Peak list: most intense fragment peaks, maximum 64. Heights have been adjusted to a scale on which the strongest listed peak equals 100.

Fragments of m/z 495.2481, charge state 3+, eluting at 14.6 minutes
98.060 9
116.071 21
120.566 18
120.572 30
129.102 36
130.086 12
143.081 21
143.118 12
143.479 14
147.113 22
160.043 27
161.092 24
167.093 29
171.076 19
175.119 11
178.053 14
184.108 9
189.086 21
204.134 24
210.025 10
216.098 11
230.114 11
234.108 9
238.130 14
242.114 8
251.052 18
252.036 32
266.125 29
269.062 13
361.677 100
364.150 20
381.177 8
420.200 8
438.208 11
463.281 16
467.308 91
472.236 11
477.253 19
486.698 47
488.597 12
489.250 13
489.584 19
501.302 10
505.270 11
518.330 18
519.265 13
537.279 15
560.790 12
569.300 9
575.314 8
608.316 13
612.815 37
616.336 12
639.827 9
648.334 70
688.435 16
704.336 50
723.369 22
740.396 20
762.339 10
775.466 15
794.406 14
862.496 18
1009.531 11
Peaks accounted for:
* 147.113 = y(1)
* 518.330 = y(5)
* 688.435 = y(7)
* 775.466 = y(8)
* 862.496 = y(9)
* 1009.531 = y(10)
* 505.270 = y(10)^2
* 569.300 = y(11)^2
* 612.815 = y(12)^2
* 648.334 = y(13)^2
* 189.086 = b(2)
* 129.102 = y(1)-H2O
* 130.086 = y(1)-NH3
* 501.302 = y(5)-NH3
* 560.790 = y(11)-NH3^2
* 616.336 = y(13)-CH4SO^2
* 639.827 = y(13)-NH3^2
* 171.076 = b(2)-H2O
* 242.114 = b(3)-H2O
* 161.092 = a(2)
* 489.250 = p-H2O^3
* 489.584 = p-H2O^3 13C
Peptide matches:
* STASQM[+15.9949]SSGITAAKK [0.90]
Modified residues: oxidation on M6; Theoretical neutral mass: 1482.7348 Da; Matched intensity: 32%; Bonds covered: 9 of 14; Protein match: Mitotic chromosome and X-chromosome-associated protein mix-1 (mix-1, Q09591); Protein's organism: Caenorhabditis elegans; Residues the ladder does not order: S1-T2, G9-I10, T11-K14

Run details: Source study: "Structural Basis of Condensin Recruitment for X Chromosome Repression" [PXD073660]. In terms of species, the sample is from Caenorhabditis elegans. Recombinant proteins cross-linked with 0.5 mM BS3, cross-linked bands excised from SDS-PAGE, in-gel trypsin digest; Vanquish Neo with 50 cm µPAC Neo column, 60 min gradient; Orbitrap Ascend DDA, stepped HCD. Sample details: treatment: BS3 cross-linking; dose: 0.5 mM BS3; extract: in-gel trypsin digest of cross-linked bands. Peptides were produced with trypsin as the protease. Measurements were performed with Orbitrap Ascend as the instrument.